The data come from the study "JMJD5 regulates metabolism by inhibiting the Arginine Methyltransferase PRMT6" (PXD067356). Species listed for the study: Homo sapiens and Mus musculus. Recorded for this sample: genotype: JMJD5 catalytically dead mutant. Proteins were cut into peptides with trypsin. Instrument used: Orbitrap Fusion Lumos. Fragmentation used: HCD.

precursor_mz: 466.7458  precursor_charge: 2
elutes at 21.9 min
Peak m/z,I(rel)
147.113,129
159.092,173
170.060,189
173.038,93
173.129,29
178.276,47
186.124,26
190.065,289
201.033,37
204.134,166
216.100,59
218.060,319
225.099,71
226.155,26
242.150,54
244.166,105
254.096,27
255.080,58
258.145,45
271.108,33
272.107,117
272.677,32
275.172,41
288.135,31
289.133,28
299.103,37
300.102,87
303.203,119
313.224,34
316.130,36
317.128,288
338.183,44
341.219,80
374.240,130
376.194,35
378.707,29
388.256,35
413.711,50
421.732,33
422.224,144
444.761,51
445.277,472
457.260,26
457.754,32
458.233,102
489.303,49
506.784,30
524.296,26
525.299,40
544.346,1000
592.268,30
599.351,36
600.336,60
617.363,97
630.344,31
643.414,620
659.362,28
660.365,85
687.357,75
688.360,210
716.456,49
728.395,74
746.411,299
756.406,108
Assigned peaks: 147.113 -> y1, 159.092 -> immonium W, 258.145 -> y2-NH3, 275.172 -> y2, 288.135 -> a2, 316.130 -> b2, 388.256 -> y3, 458.233 -> precursor-NH3++, 489.303 -> y4, 599.351 -> y5-H2O, 600.336 -> y5-NH3, 617.363 -> y5, 728.395 -> y6-H2O, 746.411 -> y6
Call: WEQTLQK (99%)
Formula: C42H65N11O13
Backbone bonds with an ion: 6 of 6
Order not shown by the fragments: none